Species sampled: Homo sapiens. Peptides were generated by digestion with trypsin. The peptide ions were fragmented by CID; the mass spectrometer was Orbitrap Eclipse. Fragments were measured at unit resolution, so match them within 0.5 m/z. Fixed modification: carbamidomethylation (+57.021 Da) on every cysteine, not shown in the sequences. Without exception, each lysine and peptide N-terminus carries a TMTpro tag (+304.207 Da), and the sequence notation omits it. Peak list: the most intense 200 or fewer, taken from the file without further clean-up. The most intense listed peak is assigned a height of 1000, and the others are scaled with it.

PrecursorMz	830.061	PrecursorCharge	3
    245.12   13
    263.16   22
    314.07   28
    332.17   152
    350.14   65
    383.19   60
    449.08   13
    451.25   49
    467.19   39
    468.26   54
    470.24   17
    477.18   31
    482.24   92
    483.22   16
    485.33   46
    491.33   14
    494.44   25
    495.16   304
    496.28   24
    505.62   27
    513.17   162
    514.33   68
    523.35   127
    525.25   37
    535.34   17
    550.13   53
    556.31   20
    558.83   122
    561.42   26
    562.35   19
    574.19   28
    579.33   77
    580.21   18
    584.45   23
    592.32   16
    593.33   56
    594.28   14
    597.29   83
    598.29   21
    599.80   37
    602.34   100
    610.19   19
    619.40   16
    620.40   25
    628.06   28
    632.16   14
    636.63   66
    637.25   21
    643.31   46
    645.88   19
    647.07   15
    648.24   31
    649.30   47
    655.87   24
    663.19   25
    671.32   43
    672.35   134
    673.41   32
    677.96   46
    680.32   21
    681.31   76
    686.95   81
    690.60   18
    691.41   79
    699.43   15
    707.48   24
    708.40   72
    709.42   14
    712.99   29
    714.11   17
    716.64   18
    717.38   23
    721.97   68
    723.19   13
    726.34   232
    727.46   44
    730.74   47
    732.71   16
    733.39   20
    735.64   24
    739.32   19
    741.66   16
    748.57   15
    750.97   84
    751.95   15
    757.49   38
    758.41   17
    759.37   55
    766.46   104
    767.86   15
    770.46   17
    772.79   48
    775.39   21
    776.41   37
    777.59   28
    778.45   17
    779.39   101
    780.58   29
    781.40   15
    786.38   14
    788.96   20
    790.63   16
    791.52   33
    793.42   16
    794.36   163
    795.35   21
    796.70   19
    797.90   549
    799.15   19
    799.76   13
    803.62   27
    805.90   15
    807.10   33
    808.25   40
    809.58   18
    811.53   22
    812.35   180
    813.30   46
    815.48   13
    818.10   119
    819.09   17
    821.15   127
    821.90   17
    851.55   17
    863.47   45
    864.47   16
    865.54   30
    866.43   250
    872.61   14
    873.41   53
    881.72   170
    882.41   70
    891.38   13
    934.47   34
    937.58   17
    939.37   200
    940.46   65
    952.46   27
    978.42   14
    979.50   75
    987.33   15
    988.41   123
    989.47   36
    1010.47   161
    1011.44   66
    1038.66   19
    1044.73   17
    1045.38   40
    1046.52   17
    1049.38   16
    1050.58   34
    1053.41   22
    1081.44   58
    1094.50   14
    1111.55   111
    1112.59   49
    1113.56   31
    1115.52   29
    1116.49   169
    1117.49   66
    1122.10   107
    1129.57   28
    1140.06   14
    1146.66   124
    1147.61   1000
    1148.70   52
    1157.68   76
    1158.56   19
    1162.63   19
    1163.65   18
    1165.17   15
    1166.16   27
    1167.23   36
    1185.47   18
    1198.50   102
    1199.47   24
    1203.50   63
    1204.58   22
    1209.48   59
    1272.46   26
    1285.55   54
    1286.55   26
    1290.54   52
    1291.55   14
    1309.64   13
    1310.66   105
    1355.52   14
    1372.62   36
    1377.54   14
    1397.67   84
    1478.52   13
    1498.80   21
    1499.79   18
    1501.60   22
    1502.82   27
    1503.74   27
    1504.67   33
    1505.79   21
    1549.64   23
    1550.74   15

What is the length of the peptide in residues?
It contains 21 residues.

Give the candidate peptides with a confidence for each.
YGFSNDGASSSTANVEDVHAR
Probability correct: 99%

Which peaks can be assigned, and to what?
y15-H2O+++ or b6++ at 495.16, y6 at 726.34, y8 at 939.37, b15++ at 881.72, b8 at 1116.49, y9 at 1010.47, b3 at 672.35, b7++ at 523.35, b6 at 988.41, b8++ at 558.83, y10 at 1111.55, b19++ at 1122.10, b13-H2O++ at 766.46, y11 at 1198.50, b9++ at 602.34, y4 at 482.24, y15++ at 750.97, y5 at 597.29, y13++ at 686.95, y9 M+1 at 1011.44, b8 M+1 at 1117.49, y8 M+1 at 940.46, b9 at 1203.50, y3 at 383.19, b4 at 759.37, y12 at 1285.55, b1 at 468.26, b5 at 873.41, b10 at 1290.54, y10 M+1 at 1112.59, y12++ at 643.31, y6 M+1 at 727.46, b7 at 1045.38, b2 at 525.25, y11++ at 599.80, b6 M+1 at 989.47, y13 at 1372.62, b3 M+1 at 673.41, y12 M+1 at 1286.55, y11 M+1 at 1199.47, b13 at 1549.64, b9 M+1 at 1204.58, y5 M+1 at 598.29, y10++ at 556.31, b7 M+1 at 1046.52, y4 M+1 at 483.22, b13 M+1 at 1550.74, b10 M+1 at 1291.55

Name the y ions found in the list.
y3, y4, y5, y6, y8, y9, y10, y11, y12, y13 and y15.

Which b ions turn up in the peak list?
b1, b2, b3, b4, b5, b6, b7, b8, b9, b10, b13, b15 and b19.

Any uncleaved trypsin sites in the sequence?
No site was missed.